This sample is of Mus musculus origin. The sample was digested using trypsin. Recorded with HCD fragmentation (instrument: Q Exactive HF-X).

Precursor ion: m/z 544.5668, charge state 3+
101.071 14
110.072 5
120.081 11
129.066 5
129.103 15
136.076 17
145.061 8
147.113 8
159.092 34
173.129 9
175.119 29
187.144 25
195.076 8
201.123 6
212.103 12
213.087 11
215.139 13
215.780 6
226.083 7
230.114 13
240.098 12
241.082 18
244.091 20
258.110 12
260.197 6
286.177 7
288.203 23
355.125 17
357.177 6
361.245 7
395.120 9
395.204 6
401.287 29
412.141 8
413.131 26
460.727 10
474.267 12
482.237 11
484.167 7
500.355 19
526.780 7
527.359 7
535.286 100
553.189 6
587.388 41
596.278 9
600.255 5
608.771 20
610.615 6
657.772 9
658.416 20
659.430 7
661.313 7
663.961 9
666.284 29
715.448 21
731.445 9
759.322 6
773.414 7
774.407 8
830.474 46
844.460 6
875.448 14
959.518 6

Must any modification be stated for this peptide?
The answer is no.

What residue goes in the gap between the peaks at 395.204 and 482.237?
The gap comes to 87.033. The residue that fits is serine (S), residue mass 87.032.

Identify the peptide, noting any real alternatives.
1. GGWDSRDDFNSGYR	99%

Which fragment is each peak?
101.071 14 ?
110.072 5 ?
120.081 11 immonium F
129.066 5 ?
129.103 15 ?
136.076 17 immonium Y
145.061 8 ?
147.113 8 ?
159.092 34 immonium W
173.129 9 ?
175.119 29 y1
187.144 25 ?
195.076 8 ?
201.123 6 ?
212.103 12 ?
213.087 11 ?
215.139 13 ?
215.780 6 ?
226.083 7 ?
230.114 13 ?
240.098 12 ?
241.082 18 ?
244.091 20 ?
258.110 12 ?
260.197 6 ?
286.177 7 ?
288.203 23 ?
355.125 17 ?
357.177 6 ?
361.245 7 ?
395.120 9 ?
395.204 6 y3
401.287 29 ?
412.141 8 ?
413.131 26 ?
460.727 10 ?
474.267 12 ?
482.237 11 y4
484.167 7 ?
500.355 19 ?
526.780 7 ?
527.359 7 ?
535.286 100 ?
553.189 6 ?
587.388 41 ?
596.278 9 y5
600.255 5 y10-NH3++
608.771 20 y10++
610.615 6 ?
657.772 9 y11-NH3++
658.416 20 ?
659.430 7 ?
661.313 7 ?
663.961 9 ?
666.284 29 y11++
715.448 21 ?
731.445 9 ?
759.322 6 y12++
773.414 7 ?
774.407 8 ?
830.474 46 ?
844.460 6 ?
875.448 14 ?
959.518 6 ?

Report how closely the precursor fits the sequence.
Calculation gives m/z 544.5660, hence an error of +1.5 ppm.

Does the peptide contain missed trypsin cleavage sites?
1 (after R6).

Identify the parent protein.
Eukaryotic translation initiation factor 4H (Eif4h, Q9WUK2), residues 146 to 159.

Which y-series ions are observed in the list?
y1, y3, y4, y5, y10, y11 and y12.